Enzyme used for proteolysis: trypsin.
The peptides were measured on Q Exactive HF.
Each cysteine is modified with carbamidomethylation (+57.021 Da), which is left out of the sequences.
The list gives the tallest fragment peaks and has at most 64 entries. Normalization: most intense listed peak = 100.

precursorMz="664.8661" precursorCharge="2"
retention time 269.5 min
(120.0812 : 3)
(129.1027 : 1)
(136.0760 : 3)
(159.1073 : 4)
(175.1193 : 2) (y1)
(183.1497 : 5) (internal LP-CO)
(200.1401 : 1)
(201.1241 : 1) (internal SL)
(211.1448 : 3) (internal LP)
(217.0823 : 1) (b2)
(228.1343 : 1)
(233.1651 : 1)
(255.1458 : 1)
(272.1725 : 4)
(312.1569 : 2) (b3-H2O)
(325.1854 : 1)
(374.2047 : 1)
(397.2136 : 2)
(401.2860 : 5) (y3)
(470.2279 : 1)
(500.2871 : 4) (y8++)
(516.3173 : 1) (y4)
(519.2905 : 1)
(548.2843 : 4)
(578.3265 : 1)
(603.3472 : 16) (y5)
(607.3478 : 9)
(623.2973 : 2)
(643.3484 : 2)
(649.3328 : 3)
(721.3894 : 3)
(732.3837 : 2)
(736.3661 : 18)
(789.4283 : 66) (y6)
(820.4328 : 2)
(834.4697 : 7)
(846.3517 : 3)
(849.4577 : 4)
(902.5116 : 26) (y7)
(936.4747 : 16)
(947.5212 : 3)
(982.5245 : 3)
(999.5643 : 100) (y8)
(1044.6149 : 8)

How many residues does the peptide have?
11 residues.

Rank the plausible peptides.
ESLPLWSDLLR
Assignment confidence: 99%
Probable second peptide in the scan: SVLSLSEAYPILNPLYSK/3 at m/z 665.37, with y5 607.35, y6 721.39, y7 834.47, y9 1044.61